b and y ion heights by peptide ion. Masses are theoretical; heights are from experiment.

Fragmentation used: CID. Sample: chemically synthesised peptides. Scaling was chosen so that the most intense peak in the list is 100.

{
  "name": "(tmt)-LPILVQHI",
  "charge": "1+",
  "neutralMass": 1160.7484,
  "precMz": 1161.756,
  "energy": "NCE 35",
  "msms": [[343.254, 8, "b1"], [397.219, 1, "y3"], [440.307, 2, "b2"], [496.288, 3, "y4"], [553.391, 18, "b3"], [609.372, 6, "y5"], [666.475, 59, "b4"], [765.544, 82, "b5"], [819.509, 73, "y7"], [893.602, 100, "b6"], [1030.661, 95, "b7"]]
}

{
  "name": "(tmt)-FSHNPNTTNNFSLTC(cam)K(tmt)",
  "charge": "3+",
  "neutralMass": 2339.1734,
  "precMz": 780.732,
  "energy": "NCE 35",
  "msms": [[301.168, 4, "b3 2+"], [358.190, 11, "b4 2+"], [375.723, 3, "y4 2+"], [376.276, 29, "y1"], [377.239, 8, "b1"], [406.716, 3, "b5 2+"], [464.271, 11, "b2"], [492.773, 4, "y6 2+"], [514.262, 9, "b7 2+"], [536.306, 57, "y2"], [549.794, 3, "y7 2+"], [564.785, 4, "b8 2+"], [601.330, 30, "b3"], [606.816, 3, "y8 2+"], [621.807, 24, "b9 2+"], [637.354, 100, "y3"], [657.340, 5, "y9 2+"], [678.828, 41, "b10 2+"], [707.864, 5, "y10 2+"], [715.372, 86, "b4"], [750.438, 50, "y4"], [752.363, 68, "b11 2+"], [764.885, 11, "y11 2+"], [795.879, 30, "b12 2+"], [812.425, 7, "b5"], [813.411, 50, "y12 2+"], [837.470, 87, "y5"], [852.421, 34, "b13 2+"], [870.433, 9, "y13 2+"], [902.944, 36, "b14 2+"], [926.468, 9, "b6"], [938.962, 1, "y14 2+"], [982.478, 11, "y15 2+"], [984.539, 30, "y6"], [1027.516, 7, "b7"], [1098.582, 14, "y7"], [1128.564, 4, "b8"], [1212.624, 11, "y8"], [1242.606, 4, "b9"], [1313.672, 9, "y9"], [1356.649, 3, "b10"], [1414.720, 4, "y10"]]
}

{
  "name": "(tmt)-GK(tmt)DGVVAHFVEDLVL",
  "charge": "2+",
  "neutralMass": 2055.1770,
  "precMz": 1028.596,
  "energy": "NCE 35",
  "msms": [[543.340, 3, "b7 2+"], [611.869, 12, "b8 2+"], [620.850, 1, "y11 2+"], [644.450, 1, "b2"], [685.403, 15, "b9 2+"], [687.392, 2, "y6"], [734.937, 19, "b10 2+"], [759.477, 22, "b3"], [799.459, 20, "b11 2+"], [816.498, 2, "b4"], [834.461, 2, "y7"], [856.972, 98, "b12 2+"], [885.504, 2, "y14 2+"], [913.514, 80, "b13 2+"], [915.566, 10, "b5"], [963.048, 100, "b14 2+"], [971.520, 5, "y8"], [1085.672, 9, "b7"], [1141.625, 1, "y10"], [1222.731, 5, "b8"], [1297.715, 6, "y12"]]
}

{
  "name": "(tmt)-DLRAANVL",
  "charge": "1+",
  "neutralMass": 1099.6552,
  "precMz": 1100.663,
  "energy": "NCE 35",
  "msms": [[614.382, 1, "b3"], [643.389, 5, "y6"], [756.457, 100, "b5"], [870.500, 1, "b6"], [969.568, 3, "b7"]]
}

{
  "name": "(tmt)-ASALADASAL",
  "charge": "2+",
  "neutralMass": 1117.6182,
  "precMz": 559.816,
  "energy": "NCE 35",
  "msms": [[203.139, 12, "y2"], [361.208, 12, "y4"], [459.276, 100, "b3"], [476.235, 25, "y5"], [643.398, 25, "b5"], [758.425, 25, "b6"], [829.462, 38, "b7"], [916.494, 50, "b8"]]
}

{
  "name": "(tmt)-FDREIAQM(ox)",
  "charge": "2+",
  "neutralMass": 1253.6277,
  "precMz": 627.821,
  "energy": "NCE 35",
  "msms": [[294.112, 3, "y2"], [365.149, 2, "y3"], [377.239, 3, "b1"], [389.208, 8, "b4 2+"], [445.750, 9, "b5 2+"], [478.233, 3, "y4"], [481.269, 15, "b6 2+"], [492.266, 34, "b2"], [545.298, 100, "b7 2+"], [607.276, 11, "y5"], [648.367, 3, "b3"], [763.377, 20, "y6"], [777.409, 5, "b4"], [878.404, 5, "y7"], [890.493, 6, "b5"], [961.530, 11, "b6"], [1089.589, 10, "b7"]]
}

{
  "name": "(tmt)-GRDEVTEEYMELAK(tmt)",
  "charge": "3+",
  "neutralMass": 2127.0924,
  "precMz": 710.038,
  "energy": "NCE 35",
  "msms": [[279.664, 7, "b3 2+"], [344.185, 7, "b4 2+"], [376.276, 79, "y1"], [444.243, 11, "b6 2+"], [447.313, 100, "y2"], [508.764, 14, "b7 2+"], [558.320, 11, "b3"], [560.397, 54, "y3"], [573.285, 71, "b8 2+"], [654.817, 82, "b9 2+"], [671.842, 11, "y9 2+"], [687.362, 11, "b4"], [689.440, 68, "y4"], [720.337, 32, "b10 2+"], [721.376, 7, "y10 2+"], [784.859, 61, "b11 2+"], [785.897, 89, "y11 2+"], [786.431, 14, "b5"], [820.480, 25, "y5"], [841.401, 82, "b12 2+"], [843.411, 11, "y12 2+"], [876.919, 46, "b13 2+"], [983.543, 11, "y6"], [1112.586, 7, "y7"], [1145.564, 7, "b8"]]
}

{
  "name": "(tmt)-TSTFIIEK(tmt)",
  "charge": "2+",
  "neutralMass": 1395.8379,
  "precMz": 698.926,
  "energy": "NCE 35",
  "msms": [[331.218, 24, "b1"], [376.276, 90, "y1"], [418.250, 18, "b2"], [490.305, 2, "y6 2+"], [505.318, 72, "y2"], [519.298, 34, "b3"], [533.821, 1, "y7 2+"], [618.402, 100, "y3"], [666.366, 96, "b4"], [731.486, 59, "y4"], [779.450, 94, "b5"], [878.555, 48, "y5"], [892.534, 59, "b6"], [979.603, 33, "y6"], [1021.577, 69, "b7"], [1066.635, 55, "y7"]]
}

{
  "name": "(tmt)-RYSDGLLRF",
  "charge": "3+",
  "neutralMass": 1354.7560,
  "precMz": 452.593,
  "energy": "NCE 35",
  "msms": [[166.086, 1, "y1"], [318.687, 1, "b3 2+"], [322.187, 1, "y2"], [376.200, 43, "b4 2+"], [386.271, 2, "b1"], [404.222, 100, "y7 2+"], [435.271, 9, "y3"], [461.253, 3, "b6 2+"], [517.795, 7, "b7 2+"], [548.355, 1, "y4"], [595.846, 2, "b8 2+"], [605.377, 18, "y5"]]
}

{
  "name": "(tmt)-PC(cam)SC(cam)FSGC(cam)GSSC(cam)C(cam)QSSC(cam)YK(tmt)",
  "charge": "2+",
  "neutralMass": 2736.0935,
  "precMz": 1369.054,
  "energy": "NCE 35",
  "msms": [[487.254, 24, "b2"], [539.339, 20, "y2"], [574.286, 8, "b3"], [699.370, 34, "y3"], [704.796, 2, "y9 2+"], [734.316, 51, "b4"], [748.312, 7, "y10 2+"], [786.402, 53, "y4"], [856.839, 5, "y12 2+"], [873.434, 56, "y5"], [881.385, 63, "b5"], [885.349, 5, "y13 2+"], [928.865, 3, "y14 2+"], [968.417, 78, "b6"], [1001.492, 29, "y6"], [1002.399, 17, "y15 2+"], [1025.438, 32, "b7"], [1082.415, 8, "y16 2+"], [1125.931, 2, "y17 2+"], [1161.523, 54, "y7"], [1185.469, 71, "b8"], [1205.946, 14, "y18 2+"], [1242.490, 61, "b9"], [1321.554, 59, "y8"], [1329.522, 83, "b10"], [1408.586, 56, "y9"], [1416.554, 22, "b11"], [1495.618, 42, "y10"], [1552.639, 100, "y11"], [1576.585, 32, "b12"], [1712.670, 32, "y12"], [1736.616, 14, "b13"], [1769.691, 81, "y13"], [1856.723, 78, "y14"], [1864.674, 54, "b14"], [1951.706, 37, "b15"]]
}

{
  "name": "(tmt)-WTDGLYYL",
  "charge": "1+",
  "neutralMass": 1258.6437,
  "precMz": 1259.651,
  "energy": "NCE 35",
  "msms": [[416.250, 8, "b1"], [517.297, 6, "b2"], [632.324, 85, "b3"], [689.346, 22, "b4"], [802.430, 62, "b5"], [965.493, 100, "b6"], [1128.556, 86, "b7"]]
}

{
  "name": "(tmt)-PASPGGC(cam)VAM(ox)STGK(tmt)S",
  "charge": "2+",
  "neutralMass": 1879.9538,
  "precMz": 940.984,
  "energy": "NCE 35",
  "msms": [[398.260, 17, "b2"], [463.308, 8, "y2"], [463.744, 10, "y7 2+"], [485.292, 42, "b3"], [520.329, 8, "y3"], [621.377, 8, "y4"], [639.366, 5, "b5"], [650.315, 2, "y11 2+"], [696.388, 17, "b6"], [698.842, 8, "y12 2+"], [708.409, 12, "y5"], [742.358, 3, "y13 2+"], [855.444, 10, "y6"], [856.418, 58, "b7"], [888.463, 100, "b14 2+"], [926.481, 8, "y7"], [955.487, 5, "b8"], [1025.550, 3, "y8"], [1026.524, 12, "b9"], [1173.559, 5, "b10"], [1260.591, 2, "b11"], [1361.639, 3, "b12"], [1396.676, 24, "y12"], [1483.708, 8, "y13"]]
}